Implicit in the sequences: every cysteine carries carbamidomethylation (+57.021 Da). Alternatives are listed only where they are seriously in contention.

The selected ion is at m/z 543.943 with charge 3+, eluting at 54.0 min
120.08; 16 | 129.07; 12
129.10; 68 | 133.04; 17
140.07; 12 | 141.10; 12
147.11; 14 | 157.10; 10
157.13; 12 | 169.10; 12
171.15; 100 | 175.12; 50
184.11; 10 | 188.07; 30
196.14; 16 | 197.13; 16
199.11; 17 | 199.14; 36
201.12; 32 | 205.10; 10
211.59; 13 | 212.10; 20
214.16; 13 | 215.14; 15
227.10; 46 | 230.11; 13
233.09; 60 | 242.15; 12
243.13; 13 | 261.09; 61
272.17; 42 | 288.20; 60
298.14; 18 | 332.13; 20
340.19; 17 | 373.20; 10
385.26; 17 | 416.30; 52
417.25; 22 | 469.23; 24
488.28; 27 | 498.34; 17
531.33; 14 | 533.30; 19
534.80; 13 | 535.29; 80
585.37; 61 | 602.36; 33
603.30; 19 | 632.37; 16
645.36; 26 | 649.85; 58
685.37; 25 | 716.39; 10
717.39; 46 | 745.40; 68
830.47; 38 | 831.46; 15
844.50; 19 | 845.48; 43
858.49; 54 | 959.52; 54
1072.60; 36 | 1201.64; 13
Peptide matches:
1. MEAPEIELDADLRK 0.99
Modifications: none
Chemical formula: C69H116N18O25S
Calculated monoisotopic mass: 1628.8080 Da
Backbone bonds with an ion: 11 of 13
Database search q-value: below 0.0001
Protein match: Titin (Ttn, A2ASS6)
Protein positions: 26891-26904
Neutral mass: 1628.807 Da
Residues whose order the peaks leave open: M1-E2, L12-R13
Peak identities:
120.08; 16 unknown | 129.07; 12 unknown
129.10; 68 y1-H2O | 133.04; 17 unknown
140.07; 12 unknown | 141.10; 12 unknown
147.11; 14 y1 | 157.10; 10 unknown
157.13; 12 unknown | 169.10; 12 unknown
171.15; 100 unknown | 175.12; 50 unknown
184.11; 10 unknown | 188.07; 30 unknown
196.14; 16 unknown | 197.13; 16 unknown
199.11; 17 unknown | 199.14; 36 unknown
201.12; 32 unknown | 205.10; 10 unknown
211.59; 13 unknown | 212.10; 20 unknown
214.16; 13 unknown | 215.14; 15 unknown
227.10; 46 unknown | 230.11; 13 unknown
233.09; 60 a2 | 242.15; 12 unknown
243.13; 13 unknown | 261.09; 61 b2
272.17; 42 unknown | 288.20; 60 unknown
298.14; 18 internal-EAP | 332.13; 20 b3
340.19; 17 internal-PEI | 373.20; 10 unknown
385.26; 17 unknown | 416.30; 52 y3
417.25; 22 unknown | 469.23; 24 internal-PEIE
488.28; 27 unknown | 498.34; 17 unknown
531.33; 14 y4 | 533.30; 19 unknown
534.80; 13 unknown | 535.29; 80 unknown
585.37; 61 unknown | 602.36; 33 y5
603.30; 19 unknown | 632.37; 16 unknown
645.36; 26 unknown | 649.85; 58 y11 2+
685.37; 25 y12 2+ | 716.39; 10 unknown
717.39; 46 y6 | 745.40; 68 unknown
830.47; 38 y7 | 831.46; 15 unknown
844.50; 19 unknown | 845.48; 43 unknown
858.49; 54 unknown | 959.52; 54 y8
1072.60; 36 y9 | 1201.64; 13 y10

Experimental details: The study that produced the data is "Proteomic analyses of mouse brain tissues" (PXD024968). Biological source: Mus musculus. Digested with trypsin. Spectra were recorded on Q Exactive HF using HCD fragmentation.